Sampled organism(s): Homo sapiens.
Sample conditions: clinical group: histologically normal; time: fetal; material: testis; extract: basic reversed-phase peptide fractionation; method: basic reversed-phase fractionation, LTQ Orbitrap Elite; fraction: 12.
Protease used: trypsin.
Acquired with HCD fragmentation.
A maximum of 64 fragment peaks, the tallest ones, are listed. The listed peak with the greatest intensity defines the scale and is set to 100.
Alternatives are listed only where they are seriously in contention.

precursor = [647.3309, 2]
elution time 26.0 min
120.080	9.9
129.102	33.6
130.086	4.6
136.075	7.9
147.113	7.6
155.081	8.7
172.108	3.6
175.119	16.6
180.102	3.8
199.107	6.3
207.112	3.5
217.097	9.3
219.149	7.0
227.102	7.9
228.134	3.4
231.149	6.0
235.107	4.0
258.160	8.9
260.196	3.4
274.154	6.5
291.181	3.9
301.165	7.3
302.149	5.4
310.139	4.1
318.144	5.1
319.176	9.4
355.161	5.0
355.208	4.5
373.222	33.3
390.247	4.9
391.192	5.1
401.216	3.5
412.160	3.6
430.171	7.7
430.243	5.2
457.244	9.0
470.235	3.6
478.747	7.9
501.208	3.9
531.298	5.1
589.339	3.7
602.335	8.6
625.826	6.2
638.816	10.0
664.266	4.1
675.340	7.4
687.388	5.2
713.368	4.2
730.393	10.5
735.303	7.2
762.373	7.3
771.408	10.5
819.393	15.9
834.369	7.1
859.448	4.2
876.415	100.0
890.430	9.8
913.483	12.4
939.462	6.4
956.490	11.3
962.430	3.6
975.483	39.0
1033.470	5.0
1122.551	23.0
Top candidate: (carb)-KFVGGSGQVSER
Est. probability: 99%
Modified residues: carbamylation on the N-terminus
Theoretical neutral mass: 1292.6473 Da
Order not fixed by the main ion series: G7-V9, S10-E11
Peak identities: 876.42: y9 | 975.48: y10 | 1122.55: y11 | 175.12: y1 | 819.39: y8 | 638.82: parent-NH3 2+ | 120.08: F immonium | 319.18: b2 | 675.34: y6 | 301.17: b2-H2O | 762.37: y7 | 302.15: b2-NH3 | 391.19: y3 | 390.25: a3 | 291.18: a2 | 172.11: b1 | 401.22: b3-NH3 | 228.13: internal-QV